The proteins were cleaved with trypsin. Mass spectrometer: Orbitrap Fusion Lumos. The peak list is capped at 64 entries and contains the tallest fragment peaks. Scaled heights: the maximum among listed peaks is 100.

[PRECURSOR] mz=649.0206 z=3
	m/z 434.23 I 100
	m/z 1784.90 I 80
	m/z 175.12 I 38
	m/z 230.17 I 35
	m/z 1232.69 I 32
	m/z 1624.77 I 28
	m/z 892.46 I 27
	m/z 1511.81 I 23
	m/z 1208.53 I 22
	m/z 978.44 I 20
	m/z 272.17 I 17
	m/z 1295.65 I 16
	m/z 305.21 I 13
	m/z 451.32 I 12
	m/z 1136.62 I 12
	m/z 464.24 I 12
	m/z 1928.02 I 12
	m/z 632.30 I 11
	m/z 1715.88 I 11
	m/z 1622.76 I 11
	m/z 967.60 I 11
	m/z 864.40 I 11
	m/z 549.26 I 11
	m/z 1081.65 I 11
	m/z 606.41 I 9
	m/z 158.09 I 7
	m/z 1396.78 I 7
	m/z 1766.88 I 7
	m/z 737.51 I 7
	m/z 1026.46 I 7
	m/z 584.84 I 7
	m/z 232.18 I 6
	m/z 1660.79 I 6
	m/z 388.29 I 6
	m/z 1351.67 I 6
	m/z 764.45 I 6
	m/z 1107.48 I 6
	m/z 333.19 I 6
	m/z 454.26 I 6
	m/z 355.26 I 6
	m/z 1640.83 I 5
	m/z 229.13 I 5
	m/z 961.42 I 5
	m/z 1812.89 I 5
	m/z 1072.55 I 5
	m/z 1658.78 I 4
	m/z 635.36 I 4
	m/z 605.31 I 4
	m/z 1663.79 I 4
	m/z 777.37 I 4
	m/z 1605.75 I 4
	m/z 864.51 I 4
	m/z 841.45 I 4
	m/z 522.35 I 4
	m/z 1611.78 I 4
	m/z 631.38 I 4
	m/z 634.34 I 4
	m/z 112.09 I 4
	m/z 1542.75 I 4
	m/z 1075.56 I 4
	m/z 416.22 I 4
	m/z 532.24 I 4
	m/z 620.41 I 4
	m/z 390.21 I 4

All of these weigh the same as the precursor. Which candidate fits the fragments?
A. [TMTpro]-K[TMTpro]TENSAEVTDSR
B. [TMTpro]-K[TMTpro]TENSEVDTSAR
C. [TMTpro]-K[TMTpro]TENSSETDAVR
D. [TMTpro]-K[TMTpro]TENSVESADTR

Candidate B.

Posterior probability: 99%
Fragment assignments:
R-NH3 immonium: 112.09
y1-NH3: 158.09
y1: 175.12
y2-NH3: 229.13
tag ion: 305.21
y3: 333.19
y4-H2O: 416.22
y4: 434.23
y5-NH3: 532.24
y5: 549.26
b5²⁺: 584.84
b1: 737.51
y7: 777.37
b10-H2O²⁺: 841.45
y8: 864.40
y9-NH3: 961.42
b3: 967.60
y9: 978.44
b4: 1081.65
y10: 1107.48
y11: 1208.53
b7: 1396.78
b8: 1511.81